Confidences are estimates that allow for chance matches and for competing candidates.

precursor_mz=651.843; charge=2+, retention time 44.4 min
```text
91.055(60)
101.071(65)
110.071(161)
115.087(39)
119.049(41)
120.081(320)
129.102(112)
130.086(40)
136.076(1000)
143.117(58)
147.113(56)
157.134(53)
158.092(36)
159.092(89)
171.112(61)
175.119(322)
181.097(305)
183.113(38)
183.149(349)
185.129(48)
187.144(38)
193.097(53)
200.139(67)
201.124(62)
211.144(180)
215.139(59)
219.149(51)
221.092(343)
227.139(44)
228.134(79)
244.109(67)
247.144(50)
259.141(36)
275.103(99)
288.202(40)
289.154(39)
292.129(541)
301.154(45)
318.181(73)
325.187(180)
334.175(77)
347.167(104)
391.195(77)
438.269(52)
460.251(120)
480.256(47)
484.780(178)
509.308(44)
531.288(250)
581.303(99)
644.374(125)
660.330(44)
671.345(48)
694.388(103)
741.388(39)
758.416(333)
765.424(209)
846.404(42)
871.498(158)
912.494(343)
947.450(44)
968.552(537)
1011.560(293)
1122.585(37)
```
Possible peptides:
1. YQVFALTGFTR (99%)
Modified residues: none | Calculated mass: 1301.6768 Da | Backbone bonds with an ion: 7 of 10 | Neutral mass: 1301.671 Da | Order not fixed by the main ion series: Y1-Q2, G8-T10
Fragment assignments: 175.119: y1 | 480.256: y4 | 581.303: y5 | 694.388: y6 | 765.424: y7 | 912.494: y8 | 1011.560: y9 | 292.129: b2 | 391.195: b3 | 158.092: y1-NH3 | 259.141: y2-NH3 | 1122.585: y10-NH3 | 275.103: b2-NH3 | 157.134: int. AL-CO | 185.129: int. AL | 187.144: int. LT-CO | 200.139: int. QV-CO | 215.139: int. LT | 219.149: int. VF-CO | 228.134: int. QV | 247.144: int. VF | 318.181: int. VFA | 101.071: Q immonium | 120.081: F immonium | 136.076: Y immonium
Looks chimeric with: YGLPLNLAIGDR/2 at m/z 651.37, with 221.092: b2 | 334.175: b3 | 347.167: y3 | 460.251: y4 | 531.288: y5 | 644.374: y6 | 758.416: y7 | 871.498: y8 | 968.552: y9

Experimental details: The proteins were cleaved with trypsin. MS/MS acquired on Q Exactive.